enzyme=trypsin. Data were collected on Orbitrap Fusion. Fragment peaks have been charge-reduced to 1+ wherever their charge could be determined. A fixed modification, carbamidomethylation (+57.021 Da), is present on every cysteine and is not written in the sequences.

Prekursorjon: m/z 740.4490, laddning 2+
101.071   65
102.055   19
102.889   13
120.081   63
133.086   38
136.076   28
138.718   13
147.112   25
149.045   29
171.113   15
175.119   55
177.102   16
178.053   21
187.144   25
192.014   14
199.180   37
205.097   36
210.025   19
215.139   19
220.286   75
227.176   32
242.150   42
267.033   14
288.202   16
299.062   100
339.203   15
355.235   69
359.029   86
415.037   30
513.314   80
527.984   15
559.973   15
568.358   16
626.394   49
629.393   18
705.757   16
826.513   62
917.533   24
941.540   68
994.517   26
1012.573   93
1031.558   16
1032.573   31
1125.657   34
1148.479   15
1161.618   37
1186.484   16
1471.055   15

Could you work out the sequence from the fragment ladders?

With a charge of 2+, the precursor at m/z 740.4490 amounts to 1478.883 Da as a neutral molecule.

y ladder as read from the C-terminus, with water plus a proton (19.018) as the base:
y1 175.119: +156.101 = R
y2 288.202: +113.083 = L/I
y4 513.314: +225.112 = a gap that could be P + Q
y5 626.394: +113.080 = L/I
y7 826.513: +200.119 = a gap that could be L/I + S, or T + V
y8 941.540: +115.027 = D
y9 1012.573: +71.033 = A
y10 1125.657: +113.084 = L/I
Delta mass, final y ion to intact peptide (MH+): 354.23 = an open gap

From the N-terminus, the b series, with one proton (1.007) as its origin:
b2 227.176: +226.169 = a mass that would fit L/I + L/I
b3 355.235: +128.059 = Q

What the steps support is <226.169>QLAD<200.119>L<225.112>LR; they leave the rest open. Mass does not tell L from I, so L stands for either.

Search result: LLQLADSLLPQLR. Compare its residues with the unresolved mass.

LL accounts for the 226.169 gap (calc. 226.168).
SL accounts for the 200.119 gap (calc. 200.116).
PQ accounts for the 225.112 gap (calc. 225.111).
Total: 1478.882 Da calculated, 1478.883 Da from the precursor.

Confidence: almost certain
Labelled peaks: 1012.573 y9 | 513.314 y4 | 355.235 b3 | 941.540 y8 | 101.071 immonium Q | 826.513 y7 | 175.119 y1 | 626.394 y5 | 199.180 a2 | 1125.657 y10 | 227.176 b2 | 288.202 y2 | 339.203 internal LPQ